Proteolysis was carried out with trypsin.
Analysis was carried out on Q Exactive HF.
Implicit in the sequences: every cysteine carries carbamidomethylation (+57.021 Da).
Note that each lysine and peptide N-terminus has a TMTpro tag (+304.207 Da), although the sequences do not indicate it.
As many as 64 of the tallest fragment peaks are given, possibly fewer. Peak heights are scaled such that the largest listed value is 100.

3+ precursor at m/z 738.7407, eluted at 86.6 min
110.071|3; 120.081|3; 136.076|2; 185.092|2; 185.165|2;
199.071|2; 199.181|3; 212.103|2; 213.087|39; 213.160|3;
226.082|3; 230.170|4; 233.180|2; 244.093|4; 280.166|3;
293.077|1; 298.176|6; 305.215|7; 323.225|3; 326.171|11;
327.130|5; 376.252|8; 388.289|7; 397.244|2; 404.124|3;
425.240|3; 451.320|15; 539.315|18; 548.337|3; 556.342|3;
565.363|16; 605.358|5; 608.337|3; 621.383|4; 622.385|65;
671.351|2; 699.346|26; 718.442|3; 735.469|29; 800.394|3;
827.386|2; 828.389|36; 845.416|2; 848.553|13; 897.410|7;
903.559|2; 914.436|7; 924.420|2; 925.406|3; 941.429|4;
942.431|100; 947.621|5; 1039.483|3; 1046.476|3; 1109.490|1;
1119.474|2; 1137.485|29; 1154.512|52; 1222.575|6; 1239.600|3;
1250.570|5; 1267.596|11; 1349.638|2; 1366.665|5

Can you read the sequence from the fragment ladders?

Since the precursor at m/z 738.7407 has charge 3+, its neutral mass is 2213.200 Da.

y-ion ladder, read starting at the C-terminus, from H2O plus a proton (19.018):
y1 451.320: +432.302 = K(+304.21)
y2 565.363: +114.043 = N
y3 622.385: +57.022 = G
y4 735.469: +113.084 = L/I
y5 848.553: +113.084 = L/I
y6 947.621: +99.068 = V
From the final y ion to the full peptide (MH+): 1266.59 = residues left unassigned

The b ladder begins at 1.007 (a proton) and is read from the N-terminus:
b1 376.252: +375.245 = A with the terminal +304.21
b2 539.315: +163.063 = Y
b3 699.346: +160.031 = C(+57.02)
b4 828.389: +129.043 = E
b5 942.431: +114.042 = N
b6 1039.483: +97.052 = P
b7 1154.512: +115.029 = D
b8 1267.596: +113.084 = L/I
b9 1366.665: +99.069 = V

The match is the peptide AYCENPDIVLIGNK. Its calculated mass is 2213.201 Da. Caveat: nothing in these steps tells L from I.

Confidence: confident, 99%
Explained peaks: 942.43: b5+ | 622.39: y3+ | 1154.51: b7+ | 213.09: int PD | 828.39: b4+ | 1137.49: b7-NH3+ | 735.47: y4+ | 699.35: b3+ | 539.32: b2+ | 565.36: y2+ | 451.32: y1+ | 848.55: y5+ | 1267.60: b8+ | 326.17: int PDI | 376.25: b1+ | 305.22: tag ion | 914.44: a5+ | 1250.57: b8-NH3+ | 605.36: y3-NH3+ | 947.62: y6+ | 327.13: int NPD | 1366.67: b9+ | 244.09: int EN | 1239.60: a8+ | 800.39: a4+ | 425.24: int PDIV | 925.41: b5-NH3+ | 718.44: y4-NH3+ | 1039.48: b6+ | 213.16: int IV | 404.12: int CEN | 548.34: y2-NH3+ | 226.08: int EN-H2O | 185.17: int IV-CO | 136.08: Imm-Y | 185.09: int PD-CO | 212.10: int NP | 671.35: a3+ | 1349.64: b9-NH3+ | 924.42: b5-H2O+